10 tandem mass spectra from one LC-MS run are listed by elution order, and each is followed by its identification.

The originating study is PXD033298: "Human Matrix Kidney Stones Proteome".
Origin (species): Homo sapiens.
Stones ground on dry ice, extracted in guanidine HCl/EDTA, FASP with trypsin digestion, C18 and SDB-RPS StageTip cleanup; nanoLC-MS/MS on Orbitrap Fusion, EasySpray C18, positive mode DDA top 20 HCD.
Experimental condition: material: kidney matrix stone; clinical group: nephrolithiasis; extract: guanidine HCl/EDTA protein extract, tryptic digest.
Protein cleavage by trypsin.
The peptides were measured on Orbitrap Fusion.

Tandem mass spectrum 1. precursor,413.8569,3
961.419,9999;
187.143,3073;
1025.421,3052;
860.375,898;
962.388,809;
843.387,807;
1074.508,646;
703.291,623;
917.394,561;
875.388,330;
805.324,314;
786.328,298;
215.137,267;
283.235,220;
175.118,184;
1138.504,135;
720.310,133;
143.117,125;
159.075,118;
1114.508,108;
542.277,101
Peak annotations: 175.12 y1 | 720.31 y5 | 1025.42 y8 | 1138.50 y9 | 215.14 b2 | 542.28 y4-NH3 | 703.29 y5-NH3 | 860.38 y7-CH4SO | 961.42 y8-CH4SO | 1074.51 y9-CH4SO | 187.14 a2
Suggested sequence: TITGM[+15.9949]C[+58.0055]NNRR (90%)

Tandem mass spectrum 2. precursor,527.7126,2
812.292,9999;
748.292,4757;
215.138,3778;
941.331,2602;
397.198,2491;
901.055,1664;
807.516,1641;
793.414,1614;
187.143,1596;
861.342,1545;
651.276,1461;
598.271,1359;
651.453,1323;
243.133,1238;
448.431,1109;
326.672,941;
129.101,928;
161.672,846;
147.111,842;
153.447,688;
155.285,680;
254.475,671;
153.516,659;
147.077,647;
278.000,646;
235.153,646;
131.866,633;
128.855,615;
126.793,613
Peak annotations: 147.11 y1 | 651.28 y6 | 812.29 y7 | 941.33 y8 | 243.13 b2 | 129.10 y1-H2O | 748.29 y7-CH4SO | 215.14 a2
Suggested sequence: LEC[+58.0055]GANDM[+15.9949]K (90%)

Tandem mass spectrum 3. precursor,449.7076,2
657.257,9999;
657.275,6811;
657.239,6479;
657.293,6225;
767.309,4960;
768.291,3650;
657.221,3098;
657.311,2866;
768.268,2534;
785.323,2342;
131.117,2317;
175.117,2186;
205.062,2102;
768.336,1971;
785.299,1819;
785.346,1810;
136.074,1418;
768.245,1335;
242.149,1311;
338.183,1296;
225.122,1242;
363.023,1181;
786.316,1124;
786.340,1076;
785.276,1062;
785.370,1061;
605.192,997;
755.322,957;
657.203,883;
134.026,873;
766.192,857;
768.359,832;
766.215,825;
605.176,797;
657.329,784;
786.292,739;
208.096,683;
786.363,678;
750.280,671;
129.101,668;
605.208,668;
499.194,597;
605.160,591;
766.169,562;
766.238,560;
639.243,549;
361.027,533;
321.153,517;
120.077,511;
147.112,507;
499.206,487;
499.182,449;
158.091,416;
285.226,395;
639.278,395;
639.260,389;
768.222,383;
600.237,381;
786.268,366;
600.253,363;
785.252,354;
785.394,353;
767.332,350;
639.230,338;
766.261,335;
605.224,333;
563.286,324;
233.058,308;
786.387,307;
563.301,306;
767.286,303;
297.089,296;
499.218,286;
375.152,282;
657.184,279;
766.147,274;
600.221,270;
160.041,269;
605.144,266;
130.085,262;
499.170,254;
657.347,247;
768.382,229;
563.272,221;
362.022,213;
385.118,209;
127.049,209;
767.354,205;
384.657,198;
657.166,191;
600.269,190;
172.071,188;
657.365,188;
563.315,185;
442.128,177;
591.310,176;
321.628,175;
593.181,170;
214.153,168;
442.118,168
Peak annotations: 175.12 y1 | 338.18 y2 | 499.19 y3 | 600.24 y4 | 657.28 y5 | 785.32 y6 | 242.15 b2 | 158.09 y1-NH3 | 321.15 y2-NH3 | 639.26 y5-H2O | 767.31 y6-H2O | 768.29 y6-NH3 | 384.66 y6-NH3++ | 225.12 b2-NH3 | 214.15 a2 | 136.07 immonium Y
Suggested sequence: IQGTC[+58.0055]YR (90%)

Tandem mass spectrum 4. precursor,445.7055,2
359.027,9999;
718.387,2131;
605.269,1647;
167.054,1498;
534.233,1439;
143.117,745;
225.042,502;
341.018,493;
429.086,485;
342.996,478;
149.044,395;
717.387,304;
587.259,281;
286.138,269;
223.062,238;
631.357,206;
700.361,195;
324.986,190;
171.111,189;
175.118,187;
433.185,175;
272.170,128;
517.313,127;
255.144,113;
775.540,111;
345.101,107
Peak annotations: 175.12 y1 | 272.17 y2 | 433.19 y3 | 534.23 y4 | 605.27 y5 | 286.14 b3 | 255.14 y2-NH3 | 587.26 y5-H2O
Suggested sequence: GDLATC[+58.0055]PR (90%)

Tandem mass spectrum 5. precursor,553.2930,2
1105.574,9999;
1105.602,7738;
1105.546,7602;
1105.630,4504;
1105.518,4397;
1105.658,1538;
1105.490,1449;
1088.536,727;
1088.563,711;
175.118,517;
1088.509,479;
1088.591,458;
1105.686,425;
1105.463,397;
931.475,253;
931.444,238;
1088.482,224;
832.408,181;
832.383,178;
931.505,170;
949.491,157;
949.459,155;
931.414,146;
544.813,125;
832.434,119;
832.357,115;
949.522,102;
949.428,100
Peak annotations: 175.12 y1 | 949.49 y8 | 832.41 b7 | 931.48 b8 | 1105.57 p
Suggested sequence: RSNVC[+58.0055]TLVR (90%)

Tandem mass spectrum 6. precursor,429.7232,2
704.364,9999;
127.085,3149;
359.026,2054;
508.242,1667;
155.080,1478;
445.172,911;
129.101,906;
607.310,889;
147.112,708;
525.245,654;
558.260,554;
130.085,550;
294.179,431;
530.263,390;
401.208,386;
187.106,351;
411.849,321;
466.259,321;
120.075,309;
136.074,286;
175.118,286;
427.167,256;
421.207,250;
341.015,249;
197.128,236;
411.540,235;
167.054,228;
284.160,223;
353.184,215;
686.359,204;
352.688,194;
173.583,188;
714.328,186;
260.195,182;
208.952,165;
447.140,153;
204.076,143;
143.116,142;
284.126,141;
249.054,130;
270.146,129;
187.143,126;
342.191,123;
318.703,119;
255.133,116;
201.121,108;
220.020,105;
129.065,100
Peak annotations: 147.11 y1 | 260.20 y2 | 421.21 y3 | 508.24 y4 | 607.31 y5 | 704.36 y6 | 352.69 y6++ | 401.21 y7++ | 155.08 b2 | 129.10 y1-H2O | 130.09 y1-NH3 | 686.36 y6-H2O | 127.09 a2 | 187.11 int. VS | 197.13 int. PV | 249.05 int. SC[+58.0055] | 284.16 int. PVS | 294.18 int. PPV | 445.17 int. PVSC[+58.0055]
Suggested sequence: GPPVSC[+58.0055]IK (90%)

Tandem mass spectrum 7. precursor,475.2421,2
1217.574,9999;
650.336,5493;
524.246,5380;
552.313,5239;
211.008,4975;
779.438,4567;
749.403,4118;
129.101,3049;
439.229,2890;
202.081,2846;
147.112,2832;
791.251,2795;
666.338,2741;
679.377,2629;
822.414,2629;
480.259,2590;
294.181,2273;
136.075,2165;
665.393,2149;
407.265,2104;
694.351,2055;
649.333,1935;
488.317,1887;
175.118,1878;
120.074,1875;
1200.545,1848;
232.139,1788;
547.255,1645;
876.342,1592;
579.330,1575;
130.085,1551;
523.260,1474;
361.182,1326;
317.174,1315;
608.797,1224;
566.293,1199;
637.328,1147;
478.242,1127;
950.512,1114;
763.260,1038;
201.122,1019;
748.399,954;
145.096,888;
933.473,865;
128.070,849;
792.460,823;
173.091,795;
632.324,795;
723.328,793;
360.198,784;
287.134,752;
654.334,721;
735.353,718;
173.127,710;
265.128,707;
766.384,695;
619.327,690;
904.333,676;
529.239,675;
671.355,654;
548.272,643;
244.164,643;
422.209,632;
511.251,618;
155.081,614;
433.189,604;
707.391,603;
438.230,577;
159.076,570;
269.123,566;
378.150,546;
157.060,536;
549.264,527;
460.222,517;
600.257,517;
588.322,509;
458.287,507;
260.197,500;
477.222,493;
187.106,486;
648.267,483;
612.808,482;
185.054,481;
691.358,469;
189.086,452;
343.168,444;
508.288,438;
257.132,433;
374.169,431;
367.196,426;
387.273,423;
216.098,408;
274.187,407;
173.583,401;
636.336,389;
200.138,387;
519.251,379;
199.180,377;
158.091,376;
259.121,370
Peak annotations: 175.12 y1 | 274.19 y2 | 387.27 y3 | 488.32 y4 | 649.33 y5 | 748.40 y6 | 202.08 b2 | 158.09 y1-NH3 | 185.05 b2-NH3
Suggested sequence: SNVC[+58.0055]TLVR (90%)

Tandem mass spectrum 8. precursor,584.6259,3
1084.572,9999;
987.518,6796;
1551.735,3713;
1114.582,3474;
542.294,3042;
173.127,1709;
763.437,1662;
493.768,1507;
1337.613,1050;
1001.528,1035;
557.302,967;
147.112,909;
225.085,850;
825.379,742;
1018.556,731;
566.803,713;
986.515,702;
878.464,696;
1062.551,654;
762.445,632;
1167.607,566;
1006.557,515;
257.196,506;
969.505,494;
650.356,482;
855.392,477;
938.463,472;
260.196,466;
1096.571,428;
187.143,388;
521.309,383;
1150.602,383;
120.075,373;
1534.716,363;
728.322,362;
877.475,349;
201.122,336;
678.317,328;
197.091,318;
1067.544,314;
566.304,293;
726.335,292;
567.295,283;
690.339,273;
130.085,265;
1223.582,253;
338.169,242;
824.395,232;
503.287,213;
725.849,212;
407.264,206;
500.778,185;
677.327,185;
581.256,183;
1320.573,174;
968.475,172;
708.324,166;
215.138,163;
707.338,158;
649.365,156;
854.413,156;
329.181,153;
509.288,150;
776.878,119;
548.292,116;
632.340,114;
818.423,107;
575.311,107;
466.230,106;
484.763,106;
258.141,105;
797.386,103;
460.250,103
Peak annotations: 147.11 y1 | 460.25 y4 | 690.34 y6 | 818.42 y7 | 1062.55 y9 | 1337.61 y11 | 725.85 y12++ | 1551.74 y13 | 201.12 b2 | 130.09 y1-NH3 | 258.14 y2-NH3 | 329.18 y3-NH3 | 1320.57 y11-NH3 | 1534.72 y13-NH3 | 173.13 a2
Suggested sequence: TVTINC[+58.0055]PFKTENAQK (90%)

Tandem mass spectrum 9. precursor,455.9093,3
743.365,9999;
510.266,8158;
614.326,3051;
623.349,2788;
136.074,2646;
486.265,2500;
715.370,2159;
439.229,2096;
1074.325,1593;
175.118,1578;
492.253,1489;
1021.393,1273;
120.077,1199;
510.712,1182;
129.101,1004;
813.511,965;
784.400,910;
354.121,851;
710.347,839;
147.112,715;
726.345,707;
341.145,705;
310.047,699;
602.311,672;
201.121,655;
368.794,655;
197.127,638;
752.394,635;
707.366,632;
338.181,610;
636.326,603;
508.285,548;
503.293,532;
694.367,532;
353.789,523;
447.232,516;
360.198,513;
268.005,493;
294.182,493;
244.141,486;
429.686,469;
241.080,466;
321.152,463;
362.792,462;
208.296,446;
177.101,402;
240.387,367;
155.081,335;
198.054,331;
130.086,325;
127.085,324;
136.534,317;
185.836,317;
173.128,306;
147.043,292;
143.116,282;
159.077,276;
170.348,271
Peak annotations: 175.12 y1 | 338.18 y2 | 439.23 y3 | 510.27 y4 | 623.35 y5 | 752.39 y6 | 244.14 b2 | 486.27 b4 | 614.33 b5 | 743.37 b6 | 321.15 y2-NH3 | 492.25 y4-H2O | 726.35 b6-NH3 | 715.37 a6 | 136.07 immonium Y
Suggested sequence: SRLEQEIATYR (99%)
Theoretical neutral mass: 1364.7048 Da | Bonds covered: 8 of 10 | Order taken from the database: S1-R2, L3-E4

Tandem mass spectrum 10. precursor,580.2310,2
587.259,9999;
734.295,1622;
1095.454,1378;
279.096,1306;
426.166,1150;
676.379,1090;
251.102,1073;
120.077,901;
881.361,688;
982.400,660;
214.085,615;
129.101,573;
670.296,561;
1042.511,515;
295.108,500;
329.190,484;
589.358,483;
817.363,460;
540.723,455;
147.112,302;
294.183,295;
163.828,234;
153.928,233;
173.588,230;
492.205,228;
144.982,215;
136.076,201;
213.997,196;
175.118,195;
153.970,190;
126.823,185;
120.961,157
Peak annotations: 175.12 y1 | 329.19 y3 | 587.26 y5 | 734.30 y6 | 881.36 y7 | 279.10 b2 | 426.17 b3 | 670.30 y6-CH4SO | 817.36 y7-CH4SO | 251.10 a2 | 295.11 int. FM[+15.9949] | 136.08 immonium Y
Suggested sequence: DYFM[+15.9949]PC[+58.0055]PGR (90%)